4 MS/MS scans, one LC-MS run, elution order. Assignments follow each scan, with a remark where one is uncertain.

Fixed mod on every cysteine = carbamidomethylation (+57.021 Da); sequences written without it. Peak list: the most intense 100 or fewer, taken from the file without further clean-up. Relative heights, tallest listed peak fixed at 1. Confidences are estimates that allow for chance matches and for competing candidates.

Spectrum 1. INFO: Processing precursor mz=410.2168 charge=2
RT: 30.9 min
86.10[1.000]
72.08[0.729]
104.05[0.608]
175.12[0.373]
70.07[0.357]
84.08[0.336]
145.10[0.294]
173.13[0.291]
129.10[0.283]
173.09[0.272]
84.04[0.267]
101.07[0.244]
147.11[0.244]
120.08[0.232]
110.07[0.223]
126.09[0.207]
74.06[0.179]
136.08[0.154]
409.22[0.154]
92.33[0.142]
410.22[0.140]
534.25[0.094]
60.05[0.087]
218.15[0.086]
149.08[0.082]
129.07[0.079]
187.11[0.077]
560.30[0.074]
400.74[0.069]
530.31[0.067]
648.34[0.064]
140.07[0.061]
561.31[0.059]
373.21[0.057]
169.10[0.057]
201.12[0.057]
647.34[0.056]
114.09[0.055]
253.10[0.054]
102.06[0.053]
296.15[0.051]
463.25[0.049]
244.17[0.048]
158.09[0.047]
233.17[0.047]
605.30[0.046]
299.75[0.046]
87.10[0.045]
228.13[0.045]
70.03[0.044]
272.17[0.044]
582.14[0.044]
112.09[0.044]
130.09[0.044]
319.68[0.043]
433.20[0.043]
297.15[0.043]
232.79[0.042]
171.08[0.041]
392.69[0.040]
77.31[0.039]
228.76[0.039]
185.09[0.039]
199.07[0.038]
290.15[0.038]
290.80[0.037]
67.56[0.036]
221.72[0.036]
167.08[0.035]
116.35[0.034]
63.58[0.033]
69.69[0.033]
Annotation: y1 +R = 175.12, y3 +EE = 433.20, y4 +T = 534.25, y5 +L = 647.34, b2 +TA = 173.09, y1-NH3 = 158.09, a1 = 74.06, a2 = 145.10, imm E-H2O = 84.04, imm L/I = 86.10, imm E = 102.06, imm R-NH3 = 112.09, imm L/I 13C = 87.10
Suggested sequence: TALTEER (55%); or anything else (45%)

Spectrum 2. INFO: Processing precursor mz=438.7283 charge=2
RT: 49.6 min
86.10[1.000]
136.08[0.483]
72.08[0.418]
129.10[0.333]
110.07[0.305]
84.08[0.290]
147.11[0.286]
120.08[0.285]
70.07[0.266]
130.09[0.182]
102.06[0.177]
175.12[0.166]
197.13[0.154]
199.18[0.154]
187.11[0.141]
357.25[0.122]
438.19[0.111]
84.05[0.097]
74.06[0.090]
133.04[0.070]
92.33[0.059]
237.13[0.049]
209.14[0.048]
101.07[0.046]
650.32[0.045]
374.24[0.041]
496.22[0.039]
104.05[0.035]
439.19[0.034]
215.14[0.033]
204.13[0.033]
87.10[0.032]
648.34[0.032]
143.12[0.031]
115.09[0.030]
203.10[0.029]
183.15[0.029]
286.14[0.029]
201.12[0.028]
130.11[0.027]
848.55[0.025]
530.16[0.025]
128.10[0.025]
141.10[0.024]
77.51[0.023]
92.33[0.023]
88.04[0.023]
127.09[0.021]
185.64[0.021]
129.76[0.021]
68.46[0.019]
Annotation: nothing assigned
Suggested sequence: unidentified

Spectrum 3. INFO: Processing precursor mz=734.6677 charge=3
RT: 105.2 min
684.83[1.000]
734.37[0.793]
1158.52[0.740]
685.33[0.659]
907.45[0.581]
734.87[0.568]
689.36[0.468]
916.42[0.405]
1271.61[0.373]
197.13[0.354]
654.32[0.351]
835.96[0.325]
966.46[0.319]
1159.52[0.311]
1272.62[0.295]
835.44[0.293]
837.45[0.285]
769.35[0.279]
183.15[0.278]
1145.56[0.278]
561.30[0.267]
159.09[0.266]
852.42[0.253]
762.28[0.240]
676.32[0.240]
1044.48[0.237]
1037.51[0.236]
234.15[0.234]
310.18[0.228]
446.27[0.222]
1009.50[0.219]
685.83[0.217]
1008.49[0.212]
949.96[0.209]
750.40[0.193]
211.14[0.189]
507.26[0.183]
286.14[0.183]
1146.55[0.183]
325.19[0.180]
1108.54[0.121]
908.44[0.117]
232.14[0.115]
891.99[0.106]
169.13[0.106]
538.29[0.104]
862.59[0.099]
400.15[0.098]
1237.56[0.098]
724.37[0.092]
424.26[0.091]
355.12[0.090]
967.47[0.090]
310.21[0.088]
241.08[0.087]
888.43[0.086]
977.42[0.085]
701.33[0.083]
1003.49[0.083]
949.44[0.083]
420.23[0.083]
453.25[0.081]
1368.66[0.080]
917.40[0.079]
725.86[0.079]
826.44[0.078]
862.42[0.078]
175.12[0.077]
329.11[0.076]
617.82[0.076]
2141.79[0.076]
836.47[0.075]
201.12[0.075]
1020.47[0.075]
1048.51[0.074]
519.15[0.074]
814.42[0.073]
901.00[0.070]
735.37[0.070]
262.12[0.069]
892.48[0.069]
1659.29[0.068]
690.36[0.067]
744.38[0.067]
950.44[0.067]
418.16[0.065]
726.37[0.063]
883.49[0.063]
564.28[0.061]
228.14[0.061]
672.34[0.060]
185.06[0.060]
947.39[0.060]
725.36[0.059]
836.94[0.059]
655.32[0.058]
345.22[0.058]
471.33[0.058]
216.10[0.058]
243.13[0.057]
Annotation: nothing assigned
Suggested sequence: no peptide assigned

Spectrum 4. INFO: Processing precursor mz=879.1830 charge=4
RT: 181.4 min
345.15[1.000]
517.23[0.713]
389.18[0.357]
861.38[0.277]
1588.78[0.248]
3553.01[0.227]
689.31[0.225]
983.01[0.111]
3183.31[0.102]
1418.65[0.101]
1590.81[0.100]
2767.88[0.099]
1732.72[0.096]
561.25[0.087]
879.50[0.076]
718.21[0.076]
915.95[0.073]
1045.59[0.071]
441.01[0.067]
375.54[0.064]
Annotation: nothing assigned
Suggested sequence: no reliable match

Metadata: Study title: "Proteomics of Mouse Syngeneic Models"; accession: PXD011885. Sample source (organism): Mus musculus. Conditions of this sample: strain: LLCsr; tumor type: lung cancer; extract: membrane-enriched fraction. The protein sample was treated with trypsin for digestion. Fragmentation was carried out by HCD, with Q Exactive as the instrument.